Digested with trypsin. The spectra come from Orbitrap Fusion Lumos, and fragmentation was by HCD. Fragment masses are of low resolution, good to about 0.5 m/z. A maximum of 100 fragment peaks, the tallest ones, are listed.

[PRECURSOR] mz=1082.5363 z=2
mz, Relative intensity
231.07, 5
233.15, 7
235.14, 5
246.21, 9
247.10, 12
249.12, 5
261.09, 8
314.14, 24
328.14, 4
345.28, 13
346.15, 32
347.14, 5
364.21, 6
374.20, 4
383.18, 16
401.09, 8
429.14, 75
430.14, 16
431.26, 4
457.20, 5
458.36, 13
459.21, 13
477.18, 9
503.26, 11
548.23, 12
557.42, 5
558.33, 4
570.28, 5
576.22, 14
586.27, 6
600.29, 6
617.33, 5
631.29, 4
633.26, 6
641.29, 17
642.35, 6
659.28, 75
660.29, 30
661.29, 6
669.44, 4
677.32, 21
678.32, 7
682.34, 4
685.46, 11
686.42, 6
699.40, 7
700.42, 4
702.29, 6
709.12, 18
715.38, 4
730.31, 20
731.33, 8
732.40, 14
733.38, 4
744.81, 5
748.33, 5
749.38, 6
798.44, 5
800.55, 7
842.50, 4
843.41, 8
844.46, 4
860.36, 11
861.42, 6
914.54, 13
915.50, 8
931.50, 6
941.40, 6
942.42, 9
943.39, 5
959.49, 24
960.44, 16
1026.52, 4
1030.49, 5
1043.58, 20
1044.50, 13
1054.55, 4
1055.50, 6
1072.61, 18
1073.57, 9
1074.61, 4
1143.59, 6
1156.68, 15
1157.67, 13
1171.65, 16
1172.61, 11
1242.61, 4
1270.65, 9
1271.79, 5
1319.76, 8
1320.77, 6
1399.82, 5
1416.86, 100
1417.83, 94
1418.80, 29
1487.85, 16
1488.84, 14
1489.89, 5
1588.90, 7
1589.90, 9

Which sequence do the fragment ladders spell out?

Neutral mass 2163.058 Da (precursor m/z 1082.5363, 2+).

y-ion ladder, read starting at the C-terminus, from H2O plus a proton (19.018):
y2 246.21: +227.19 = a gap, perhaps A + R, or K/Q + V, or L/I + N
y3 345.28: +99.07 = V
y4 458.36: +113.08 = L/I
y5 557.42: +99.06 = V
y6 685.46: +128.04 = K/Q
y7 800.55: +115.09 = D
y8 914.54: +113.99 = N
y9 1043.58: +129.04 = E
y10 1156.68: +113.10 = L/I
y11 1319.76: +163.08 = Y
y12 1416.86: +97.10 = P
y13 1487.85: +70.99 = A
y14 1588.90: +101.05 = T
From the last y ion up to MH+: 575.17 = an open gap

b ions: N-terminus first, starting mass one proton (1.007):
b? 314.14: +313.13 = an open gap
b? 429.14: +115.00 = D
b? 576.22: +147.08 = F
b? 677.32: +101.10 = T
b? 748.33: +71.01 = A

Partial sequence: <313.13>DFTAPYLEND(K/Q)VLV<227.19>. Read L as L or I.

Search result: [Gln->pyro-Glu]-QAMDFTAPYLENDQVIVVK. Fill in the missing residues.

The gap of 313.13 is [Gln->pyro-Glu]-QAM, calculated 313.110.
The gap of 227.19 is VK, calculated 227.163.
The whole peptide comes to 2163.056 Da, against 2163.058 measured.

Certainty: 0.99
Peak identities: y2+ 246.21, b3+ 314.14, y3+ 345.28, a4+ 401.09, b4+ 429.14, b4+ isotope 430.14, y4+ 458.36, a5+ 548.23, y5+ 557.42, b5+ 576.22, b6-H2O+ 659.28, b6-H2O+ isotope 660.29, b6+ 677.32, b6+ isotope 678.32, y6+ 685.46, y6+ isotope 686.42, y12++ 709.12, b7-H2O+ 730.31, b7+ 748.33, y7+ 800.55, y8+ 914.54, y8+ isotope 915.50, y9-NH3+ 1026.52, y9+ 1043.58, y9+ isotope 1044.50, y10+ 1156.68, y10+ isotope 1157.67, y11+ 1319.76, y11+ isotope 1320.77, y12-NH3+ 1399.82, y12+ 1416.86, y12+ isotope 1417.83, y13+ 1487.85, y13+ isotope 1488.84, y14+ 1588.90